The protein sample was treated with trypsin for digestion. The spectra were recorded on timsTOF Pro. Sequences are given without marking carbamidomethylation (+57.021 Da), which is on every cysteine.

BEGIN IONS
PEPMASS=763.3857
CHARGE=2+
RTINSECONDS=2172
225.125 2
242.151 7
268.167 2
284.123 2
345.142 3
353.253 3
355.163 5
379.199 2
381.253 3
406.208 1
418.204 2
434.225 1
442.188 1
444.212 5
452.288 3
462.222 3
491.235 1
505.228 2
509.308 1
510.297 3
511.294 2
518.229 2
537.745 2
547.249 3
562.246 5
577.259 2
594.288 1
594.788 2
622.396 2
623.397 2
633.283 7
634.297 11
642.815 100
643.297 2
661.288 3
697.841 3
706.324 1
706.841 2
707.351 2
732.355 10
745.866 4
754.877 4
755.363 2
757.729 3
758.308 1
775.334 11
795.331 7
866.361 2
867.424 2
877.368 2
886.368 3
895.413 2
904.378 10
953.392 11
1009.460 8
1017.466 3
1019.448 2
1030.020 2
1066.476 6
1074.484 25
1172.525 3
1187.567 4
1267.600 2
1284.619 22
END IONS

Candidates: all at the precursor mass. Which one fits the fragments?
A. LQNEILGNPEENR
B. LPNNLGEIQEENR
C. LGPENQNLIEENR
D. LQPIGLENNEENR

The answer is D, LQPIGLENNEENR. Totals of matched b and y ions: 6 for A, 3 for B, 4 for C and 17 for D.

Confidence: 0.99
Explained peaks: 642.815 = y11^2+, 1074.484 = y9, 1284.619 = y11, 775.334 = y6, 634.297 = y11-NH3^2+, 904.378 = y7, 242.151 = b2, 1187.567 = y10, 754.877 = precursor-NH3^2+, 697.841 = y12-H2O^2+, 547.249 = y4, 381.253 = int(PIGL), 510.297 = int(PIGLE), 886.368 = y7-H2O, 661.288 = y5, 1017.466 = y8, 452.288 = b4, 537.745 = y9^2+, 225.125 = b2-NH3, 418.204 = y3, 1267.600 = y11-NH3, 706.841 = y12^2+, 594.788 = y10^2+ iso1, 622.396 = b6, 268.167 = int(PIG), 509.308 = b5, 594.288 = y10^2+, 758.308 = y6-NH3